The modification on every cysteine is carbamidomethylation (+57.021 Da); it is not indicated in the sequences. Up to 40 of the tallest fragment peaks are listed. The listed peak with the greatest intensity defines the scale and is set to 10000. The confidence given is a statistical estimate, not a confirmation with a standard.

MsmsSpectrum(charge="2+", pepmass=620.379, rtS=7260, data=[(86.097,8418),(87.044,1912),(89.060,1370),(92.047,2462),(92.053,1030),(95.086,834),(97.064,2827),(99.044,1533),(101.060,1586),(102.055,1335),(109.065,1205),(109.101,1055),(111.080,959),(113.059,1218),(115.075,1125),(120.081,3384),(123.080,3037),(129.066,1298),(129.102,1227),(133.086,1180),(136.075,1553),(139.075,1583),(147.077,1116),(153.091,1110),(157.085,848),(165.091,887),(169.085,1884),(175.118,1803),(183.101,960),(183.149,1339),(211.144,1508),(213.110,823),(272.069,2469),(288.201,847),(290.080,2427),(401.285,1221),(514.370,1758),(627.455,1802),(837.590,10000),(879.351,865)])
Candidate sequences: {"ECIPLLLLIR": 0.99}
Modifications: only the fixed ones
Molecular formula: C57H102N14O14S
Calculated mass: 1238.7421 Da
Share of listed intensity explained: 46%
Bonds covered: 7 of 9
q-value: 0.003
Observed mass: 1238.743 Da
Ion assignments: immonium L/I at 86.097, a(1) at 102.055, y(1) at 175.118, int. IP-CO at 183.149, int. IP at 211.144, b(2)-H2O at 272.069, y(2) at 288.201, b(2) at 290.080, y(3) at 401.285, y(4) at 514.370, y(5) at 627.455, y(7) at 837.590

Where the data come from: Conditions of this sample: organism: bacterioplankton community (unclassified bacteria); material: seawater, 0.2-3 µm filter fraction (free-living bacteria); setting: coastal North Sea, 1 m depth, spring phytoplankton bloom; time: sampling day 7; time of day: 9 pm (late); fraction: gel slice 19. Protease for the digest: trypsin. The measurements used Q Exactive as the mass spectrometer and HCD for fragmentation.